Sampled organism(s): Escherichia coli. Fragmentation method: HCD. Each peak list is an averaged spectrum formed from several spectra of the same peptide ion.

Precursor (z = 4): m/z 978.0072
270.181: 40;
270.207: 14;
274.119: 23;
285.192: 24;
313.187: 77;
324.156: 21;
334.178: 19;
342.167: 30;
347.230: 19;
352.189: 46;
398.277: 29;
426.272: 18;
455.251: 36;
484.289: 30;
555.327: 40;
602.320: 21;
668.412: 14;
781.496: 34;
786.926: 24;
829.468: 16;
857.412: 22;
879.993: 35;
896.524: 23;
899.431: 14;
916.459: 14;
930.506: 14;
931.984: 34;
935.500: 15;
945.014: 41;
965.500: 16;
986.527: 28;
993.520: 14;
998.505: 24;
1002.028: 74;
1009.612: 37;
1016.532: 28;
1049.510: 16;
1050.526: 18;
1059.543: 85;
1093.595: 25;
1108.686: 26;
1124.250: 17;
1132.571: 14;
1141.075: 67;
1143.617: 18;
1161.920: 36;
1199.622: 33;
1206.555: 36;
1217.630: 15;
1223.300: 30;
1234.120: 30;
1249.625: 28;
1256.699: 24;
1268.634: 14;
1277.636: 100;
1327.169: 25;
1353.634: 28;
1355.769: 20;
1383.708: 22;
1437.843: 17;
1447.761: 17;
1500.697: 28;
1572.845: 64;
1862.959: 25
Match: AGIALNDNFVKLVSWYDN[Deamidated]ETGYSNKVLDLIAHISK, probability 0.99
Bond coverage: 23 of 34; Protein match: Glyceraldehyde-3-phosphate dehydrogenase A (gapA, P0A9B2); Residues: 297-331; Order not shown by the fragments: A1-I3, N6-F9, N18-E19, G21-Y22, S23-K25, I33-K35
Annotation:
  1277.636 y22²⁺
  1059.543 y19²⁺
  313.187 b4
  1002.028 y18²⁺
  1141.075 y20²⁺
  555.327 y5
  1009.612 y9
  1161.920 y30³⁺
  879.993 y16²⁺
  781.496 y7
  1199.622 y31³⁺
  484.289 y4
  1223.300 y32³⁺
  1234.120 y21²⁺
  398.277 a5
  1108.686 y10
  1327.169 y23²⁺
  285.192 a4
  1256.699 b12
  896.524 y8
  274.119 SW internal
  1383.708 y24²⁺
  1355.769 b13
  347.230 y3
  426.272 b5
  1050.526 y19-H2O²⁺
  1143.617 b11
  1447.761 y25²⁺
  1437.843 y13
  829.468 y15²⁺
  965.500 y25³⁺
  935.500 y17-H2O²⁺
  668.412 y6
  1268.634 y22-H2O²⁺
  1132.571 y20-NH3²⁺
  916.459 b9
  899.431 b9-NH3
  993.520 y18-NH3²⁺